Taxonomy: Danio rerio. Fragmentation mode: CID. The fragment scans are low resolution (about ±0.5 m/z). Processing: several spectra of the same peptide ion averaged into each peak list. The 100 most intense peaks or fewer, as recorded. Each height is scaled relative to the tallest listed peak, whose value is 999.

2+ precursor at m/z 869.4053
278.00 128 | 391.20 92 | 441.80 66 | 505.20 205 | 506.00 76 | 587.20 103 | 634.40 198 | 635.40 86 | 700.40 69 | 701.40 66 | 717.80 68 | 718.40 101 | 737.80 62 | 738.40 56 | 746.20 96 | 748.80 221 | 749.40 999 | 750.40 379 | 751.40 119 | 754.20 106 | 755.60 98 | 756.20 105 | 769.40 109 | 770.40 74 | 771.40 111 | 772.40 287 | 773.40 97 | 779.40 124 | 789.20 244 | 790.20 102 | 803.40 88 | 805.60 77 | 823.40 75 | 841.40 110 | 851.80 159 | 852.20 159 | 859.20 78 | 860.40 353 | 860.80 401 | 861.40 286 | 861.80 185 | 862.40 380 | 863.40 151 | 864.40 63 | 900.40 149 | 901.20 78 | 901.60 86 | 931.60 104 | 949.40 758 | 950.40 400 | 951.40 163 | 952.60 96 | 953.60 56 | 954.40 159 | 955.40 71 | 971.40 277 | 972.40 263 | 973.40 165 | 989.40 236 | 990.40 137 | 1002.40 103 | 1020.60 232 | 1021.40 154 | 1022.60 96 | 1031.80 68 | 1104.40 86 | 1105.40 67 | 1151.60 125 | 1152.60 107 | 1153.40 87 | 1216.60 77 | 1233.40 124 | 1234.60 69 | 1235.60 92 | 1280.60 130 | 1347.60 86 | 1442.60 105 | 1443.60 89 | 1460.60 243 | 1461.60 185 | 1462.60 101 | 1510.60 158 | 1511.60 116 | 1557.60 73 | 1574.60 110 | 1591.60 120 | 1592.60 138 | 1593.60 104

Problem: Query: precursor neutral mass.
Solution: The neutral mass is 1736.796 Da, from (m/z − 1.00728) × 2.

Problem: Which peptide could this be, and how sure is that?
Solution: NITEEMASLDENIMK (99%)

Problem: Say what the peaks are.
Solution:
| m/z | ion |
|---|---|
| 278.00 | y2 |
| 391.20 | y3 |
| 505.20 | y4 |
| 634.40 | y5 |
| 749.40 | y6 |
| 862.40 | y7 |
| 949.40 | y8 |
| 1020.60 | y9 |
| 1151.60 | y10 |
| 1280.60 | y11 |
| 1510.60 | y13 |
| 587.20 | b5 |
| 718.40 | b6 |
| 789.20 | b7 |
| 989.40 | b9 |
| 1104.40 | b10 |
| 1233.40 | b11 |
| 1347.60 | b12 |
| 1460.60 | b13 |
| 1591.60 | b14 |
| 1002.40 | y9-H2O |
| 700.40 | b6-H2O |
| 859.20 | b8-NH3 |
| 971.40 | b9-H2O |
| 1216.60 | b11-NH3 |
| 1442.60 | b13-H2O |
| 1574.60 | b14-NH3 |
| 860.80 | prec-H2O^2 |
| 635.40 | y5 isotope |
| 750.40 | y6 isotope |
| 790.20 | b7 isotope |
| 863.40 | y7 isotope |
| 950.40 | y8 isotope |
| 990.40 | b9 isotope |
| 1021.40 | y9 isotope |
| 1105.40 | b10 isotope |
| 1152.60 | y10 isotope |
| 1234.60 | b11 isotope |
| 1461.60 | b13 isotope |
| 1511.60 | y13 isotope |
| 1592.60 | b14 isotope |

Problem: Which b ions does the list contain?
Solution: b5, b6, b7, b9, b10, b11, b12, b13 and b14.